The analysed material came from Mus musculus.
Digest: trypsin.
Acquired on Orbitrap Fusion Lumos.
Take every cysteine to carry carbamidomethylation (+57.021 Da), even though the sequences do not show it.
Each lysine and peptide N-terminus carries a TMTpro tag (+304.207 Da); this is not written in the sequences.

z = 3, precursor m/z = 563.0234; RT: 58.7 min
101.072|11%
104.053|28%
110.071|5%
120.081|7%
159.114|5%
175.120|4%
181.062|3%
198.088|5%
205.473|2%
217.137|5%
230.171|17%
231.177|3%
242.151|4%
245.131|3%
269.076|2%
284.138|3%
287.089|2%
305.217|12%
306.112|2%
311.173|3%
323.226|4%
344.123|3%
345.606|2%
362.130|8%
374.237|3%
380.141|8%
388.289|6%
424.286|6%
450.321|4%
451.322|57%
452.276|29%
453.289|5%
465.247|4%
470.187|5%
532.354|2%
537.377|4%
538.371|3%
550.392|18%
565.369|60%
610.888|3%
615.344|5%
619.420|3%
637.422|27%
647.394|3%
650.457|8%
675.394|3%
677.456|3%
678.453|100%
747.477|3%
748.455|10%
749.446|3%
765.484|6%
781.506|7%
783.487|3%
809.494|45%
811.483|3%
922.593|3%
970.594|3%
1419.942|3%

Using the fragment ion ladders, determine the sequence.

Charge 3+ and m/z 563.0234 put the neutral mass of the precursor at 1686.048 Da.

The y ladder begins at 19.018 (water plus a proton) and is read from the C-terminus:
y1 451.322: +432.304 = K(+304.21)
y2 550.392: +99.070 = V
y3 637.422: +87.030 = S
y4 765.484: +128.062 = Q
Between the last y ion and the whole peptide (MH+): 921.57 = a gap, not read here

Reading from the N-terminal end, the b series starts at a proton (1.007):
b2 565.369: +564.362 = possibly F + L/I, after taking off the terminal +304.21
b3 678.453: +113.084 = L/I
b4 809.494: +131.041 = M

The complement of y 765.484 lies 113.08 from b 809.494: L/I

What the steps support is <564.362>LMLQSVK; they leave the rest open. Leu and Ile weigh the same, so both are written L.

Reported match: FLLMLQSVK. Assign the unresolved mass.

564.362 Da is [TMTpro]-FL, whose residues add up to 564.360.
Its calculated mass is 1686.040 Da, and the precursor gives 1686.048.

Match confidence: 99%
Peak assignments: 101.072 Imm-Q | 104.053 Imm-M | 120.081 Imm-F | 217.137 internal-LM-CO | 242.151 internal-LQ | 245.131 internal-LM | 305.217 intact tag | 374.237 y4-H2O++ | 424.286 a1 | 451.322 y1 | 537.377 a2 | 550.392 y2 | 565.369 b2 | 637.422 y3 | 650.457 a3 | 678.453 b3 | 747.477 y4-H2O | 748.455 y4-NH3 | 765.484 y4 | 809.494 b4